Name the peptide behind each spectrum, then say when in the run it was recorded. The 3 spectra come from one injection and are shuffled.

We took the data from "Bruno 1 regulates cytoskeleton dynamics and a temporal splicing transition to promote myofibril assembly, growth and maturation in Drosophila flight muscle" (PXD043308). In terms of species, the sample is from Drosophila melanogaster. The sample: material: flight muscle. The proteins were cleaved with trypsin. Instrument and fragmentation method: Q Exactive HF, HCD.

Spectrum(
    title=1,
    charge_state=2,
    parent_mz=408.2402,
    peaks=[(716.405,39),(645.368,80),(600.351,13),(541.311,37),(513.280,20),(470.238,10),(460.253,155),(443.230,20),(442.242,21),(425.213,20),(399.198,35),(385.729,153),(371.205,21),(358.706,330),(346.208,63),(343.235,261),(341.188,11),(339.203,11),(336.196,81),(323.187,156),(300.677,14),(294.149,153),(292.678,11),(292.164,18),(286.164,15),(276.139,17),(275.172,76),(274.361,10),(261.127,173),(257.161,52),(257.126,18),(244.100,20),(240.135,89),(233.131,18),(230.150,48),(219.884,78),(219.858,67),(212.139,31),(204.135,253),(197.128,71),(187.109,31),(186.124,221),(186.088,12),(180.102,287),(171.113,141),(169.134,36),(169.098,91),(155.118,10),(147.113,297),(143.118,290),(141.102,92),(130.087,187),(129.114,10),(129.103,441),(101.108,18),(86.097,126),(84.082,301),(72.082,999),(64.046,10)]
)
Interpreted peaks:
- 72.082: imm. V
- 84.082: imm. K-NH3
- 101.108: imm. K
- 129.103: y_1-H2O
- 130.087: y_1-NH3
- 143.118: a_2
- 147.113: y_1
- 171.113: b_2
- 186.088: internal NA
- 186.124: y_2-H2O
- 187.109: y_2-NH3
- 204.135: y_2
- 257.126: internal NAA
- 257.161: y_3-H2O
- 275.172: y_3
- 323.187: y_6²⁺
- 339.203: b_3-NH3
- 346.208: y_4
- 358.706: y_7²⁺
- 371.205: internal AK[Carbamidomethyl]N
- 442.242: internal AK[Carbamidomethyl]NA
- 443.230: y_5-NH3
- 460.253: y_5
- 541.311: b_5
- 645.368: y_6
- 716.405: y_7
Ranked matches:
#1 VAK[Carbamidomethyl]NAAGK [90%]
Recorded at 17.8 min

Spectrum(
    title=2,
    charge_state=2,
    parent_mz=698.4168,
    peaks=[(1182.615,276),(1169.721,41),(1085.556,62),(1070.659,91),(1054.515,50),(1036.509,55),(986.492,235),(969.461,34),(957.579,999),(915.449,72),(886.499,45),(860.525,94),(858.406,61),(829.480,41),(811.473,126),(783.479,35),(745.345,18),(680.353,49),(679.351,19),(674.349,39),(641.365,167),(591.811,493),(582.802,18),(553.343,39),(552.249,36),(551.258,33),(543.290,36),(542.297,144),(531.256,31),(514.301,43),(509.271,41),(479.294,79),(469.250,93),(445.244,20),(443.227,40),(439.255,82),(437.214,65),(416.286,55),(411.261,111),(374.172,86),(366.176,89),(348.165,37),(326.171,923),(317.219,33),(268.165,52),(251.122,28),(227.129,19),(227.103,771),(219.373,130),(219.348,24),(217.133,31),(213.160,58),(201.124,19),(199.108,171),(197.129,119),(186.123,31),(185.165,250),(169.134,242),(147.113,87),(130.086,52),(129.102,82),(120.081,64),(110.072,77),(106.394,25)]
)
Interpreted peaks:
- 120.081: imm. F
- 129.102: y_1-H2O
- 130.086: y_1-NH3
- 147.113: y_1
- 185.165: internal VI-CO
- 199.108: a_2
- 213.160: internal VI
- 227.103: b_2
- 317.219: y_3
- 326.171: b_3
- 411.261: a_4
- 416.286: y_4
- 439.255: b_4
- 443.227: internal PPTF
- 445.244: internal PTFV
- 479.294: y_9²⁺
- 542.297: internal PPTFV
- 641.365: internal PPTFVV
- 860.525: y_8
- 957.579: y_9
- 1070.659: y_10
- 1169.721: y_11
Ranked matches:
#1 PEVIPPTFVVGIK [99%]
Recorded at 63.8 min

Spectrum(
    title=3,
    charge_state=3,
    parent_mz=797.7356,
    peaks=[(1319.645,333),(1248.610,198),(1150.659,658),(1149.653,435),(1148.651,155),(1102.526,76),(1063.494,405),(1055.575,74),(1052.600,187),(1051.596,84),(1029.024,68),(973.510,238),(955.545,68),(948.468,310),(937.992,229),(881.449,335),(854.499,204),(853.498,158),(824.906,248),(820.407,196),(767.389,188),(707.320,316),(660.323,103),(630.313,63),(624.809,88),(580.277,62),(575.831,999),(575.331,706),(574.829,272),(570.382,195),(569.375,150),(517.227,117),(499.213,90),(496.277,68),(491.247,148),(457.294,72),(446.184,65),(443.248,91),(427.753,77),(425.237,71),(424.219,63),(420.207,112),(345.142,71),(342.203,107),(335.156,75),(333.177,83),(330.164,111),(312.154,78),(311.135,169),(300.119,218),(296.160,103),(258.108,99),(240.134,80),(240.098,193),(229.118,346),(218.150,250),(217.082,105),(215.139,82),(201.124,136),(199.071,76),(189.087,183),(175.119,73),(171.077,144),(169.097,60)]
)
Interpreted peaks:
- 171.077: b_2-H2O
- 189.087: b_2
- 199.071: internal SE-H2O
- 201.124: y_2-NH3
- 215.139: internal TI
- 217.082: internal SE
- 218.150: y_2
- 229.118: internal LD
- 240.098: internal EQ-H2O
- 258.108: internal EQ
- 300.119: b_3-H2O
- 312.154: internal LDT-H2O
- 330.164: internal LDT
- 333.177: y_3
- 342.203: internal LLD
- 345.142: internal SEQ
- 420.207: y_4
- 443.248: internal LLDT
- 446.184: b_4
- 491.247: y_5
- 499.213: b_5-H2O
- 517.227: b_5
- 624.809: y_12²⁺
- 630.313: b_6
- 660.323: y_13²⁺
- 707.320: y_7
- 767.389: y_15²⁺
- 820.407: y_8
- 824.906: y_16²⁺
- 881.449: y_17²⁺
- 937.992: y_18²⁺
- 948.468: y_10
- 973.510: y_19²⁺
- 1029.024: y_20-NH3²⁺
- 1063.494: y_11
- 1248.610: y_12
- 1319.645: y_13
Ranked matches:
#1 TSEQALLDTIAK[Carbamidomethyl]DGAISEASDAK [90%]
Recorded at 61.9 min